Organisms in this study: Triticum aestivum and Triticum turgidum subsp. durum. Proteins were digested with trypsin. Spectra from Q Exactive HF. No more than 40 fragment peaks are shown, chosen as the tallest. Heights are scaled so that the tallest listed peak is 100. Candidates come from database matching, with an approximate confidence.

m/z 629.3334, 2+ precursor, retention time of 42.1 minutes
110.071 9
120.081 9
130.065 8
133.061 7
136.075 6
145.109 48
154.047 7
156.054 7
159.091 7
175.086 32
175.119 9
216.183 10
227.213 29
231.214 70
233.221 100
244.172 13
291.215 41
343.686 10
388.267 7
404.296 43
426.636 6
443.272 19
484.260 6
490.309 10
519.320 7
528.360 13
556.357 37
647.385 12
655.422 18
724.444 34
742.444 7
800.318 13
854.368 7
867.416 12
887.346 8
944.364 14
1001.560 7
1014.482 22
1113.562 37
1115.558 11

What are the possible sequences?
  [+144.1021]-VFC[+45.9877]AGADLK[+144.1021] | 99%

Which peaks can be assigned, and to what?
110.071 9 ?
120.081 9 immonium F
130.065 8 ?
133.061 7 ?
136.075 6 ?
145.109 48 whole tag
154.047 7 ?
156.054 7 ?
159.091 7 ?
175.086 32 ?
175.119 9 ?
216.183 10 a1
227.213 29 ?
231.214 70 ?
233.221 100 ?
244.172 13 ?
291.215 41 y1
343.686 10 ?
388.267 7 ?
404.296 43 y2
426.636 6 ?
443.272 19 ?
484.260 6 ?
490.309 10 ?
519.320 7 y3
528.360 13 ?
556.357 37 ?
647.385 12 y5
655.422 18 ?
724.444 34 ?
742.444 7 ?
800.318 13 ?
854.368 7 b7
867.416 12 y7
887.346 8 ?
944.364 14 ?
1001.560 7 ?
1014.482 22 y8
1113.562 37 ?
1115.558 11 ?

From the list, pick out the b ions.
b7.

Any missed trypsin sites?
Missed cleavages: none.

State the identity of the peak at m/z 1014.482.
m/z 1014.482 = y8; the last 8 residues (FCAGADLK), charge 1+.

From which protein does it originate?
Enoyl-CoA hydratase (TRITD_6Bv1G141540, A0A9R0YRA3, Triticum turgidum), residues 105 to 113; it is shared, with other genes numbering 8.